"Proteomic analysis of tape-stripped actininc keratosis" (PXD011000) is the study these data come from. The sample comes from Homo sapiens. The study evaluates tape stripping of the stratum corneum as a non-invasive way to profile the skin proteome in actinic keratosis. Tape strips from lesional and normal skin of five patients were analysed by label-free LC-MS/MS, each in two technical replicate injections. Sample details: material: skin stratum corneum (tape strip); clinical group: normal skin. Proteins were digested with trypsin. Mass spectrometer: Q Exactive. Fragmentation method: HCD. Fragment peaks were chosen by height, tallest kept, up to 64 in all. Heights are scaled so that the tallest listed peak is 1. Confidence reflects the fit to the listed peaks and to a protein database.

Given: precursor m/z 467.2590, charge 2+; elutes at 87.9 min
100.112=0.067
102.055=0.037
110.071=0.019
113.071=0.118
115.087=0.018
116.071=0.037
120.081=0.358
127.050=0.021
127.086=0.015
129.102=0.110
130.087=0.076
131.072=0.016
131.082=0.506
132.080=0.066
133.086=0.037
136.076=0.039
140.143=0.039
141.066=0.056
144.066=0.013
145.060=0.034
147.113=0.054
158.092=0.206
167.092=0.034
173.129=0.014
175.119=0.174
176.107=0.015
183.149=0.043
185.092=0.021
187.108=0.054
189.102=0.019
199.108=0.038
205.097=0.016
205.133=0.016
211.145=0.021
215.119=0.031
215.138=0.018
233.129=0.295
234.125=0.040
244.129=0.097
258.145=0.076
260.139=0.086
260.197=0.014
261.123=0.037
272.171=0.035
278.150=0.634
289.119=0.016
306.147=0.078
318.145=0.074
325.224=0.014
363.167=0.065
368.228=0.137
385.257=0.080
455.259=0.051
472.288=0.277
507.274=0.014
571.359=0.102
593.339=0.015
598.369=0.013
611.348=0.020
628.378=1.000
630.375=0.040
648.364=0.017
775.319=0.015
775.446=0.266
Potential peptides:
  [+57.0215]-TFGVSPLR: 85%
Chemical formula: C42H68N12O12
Monoisotopic mass: 932.5080 Da
Error: -4.8 ppm
Bonds covered: 6 of 7
Protein's organism: Homo sapiens
Observed mass: 932.503 Da
Peak annotations:
120.081: imm. F
131.082: a1+
158.092: y1-NH3+
175.119: y1+
183.149: int PL-CO
185.092: int SP
187.108: int VS
205.097: int FG
211.145: int PL
244.129: int GVS
278.150: a2+
306.147: b2+
363.167: b3+
368.228: y3-NH3+
385.257: y3+
455.259: y4-NH3+
472.288: y4+
571.359: y5+
611.348: y6-NH3+
628.378: y6+
775.446: y7+